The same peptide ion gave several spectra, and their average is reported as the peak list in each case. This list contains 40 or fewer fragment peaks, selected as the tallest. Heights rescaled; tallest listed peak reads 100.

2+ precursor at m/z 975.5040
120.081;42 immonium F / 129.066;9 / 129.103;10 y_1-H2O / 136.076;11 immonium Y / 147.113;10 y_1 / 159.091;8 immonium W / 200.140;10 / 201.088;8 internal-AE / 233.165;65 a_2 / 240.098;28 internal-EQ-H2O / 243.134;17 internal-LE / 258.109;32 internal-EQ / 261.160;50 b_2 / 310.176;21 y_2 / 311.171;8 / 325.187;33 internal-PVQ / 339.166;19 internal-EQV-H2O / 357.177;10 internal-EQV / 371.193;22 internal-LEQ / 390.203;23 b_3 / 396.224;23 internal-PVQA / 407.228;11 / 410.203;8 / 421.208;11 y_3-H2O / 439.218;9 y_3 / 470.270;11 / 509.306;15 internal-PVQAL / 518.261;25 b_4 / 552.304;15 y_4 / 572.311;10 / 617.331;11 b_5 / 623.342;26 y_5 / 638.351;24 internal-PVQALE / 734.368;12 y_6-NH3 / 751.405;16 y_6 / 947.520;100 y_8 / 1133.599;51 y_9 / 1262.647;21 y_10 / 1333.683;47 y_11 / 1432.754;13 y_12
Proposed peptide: FLEQVAEWPVQALEYK (confident)
Modifications: none
Monoisotopic mass: 1948.9935 Da
Share of listed intensity explained: 92%
Backbone bonds with an ion: 13 of 15
Source protein: Glutarate 2-hydroxylase (glaH, P76621)
Protein's organism: Escherichia coli

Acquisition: Derived from Escherichia coli. The data were collected using HCD fragmentation.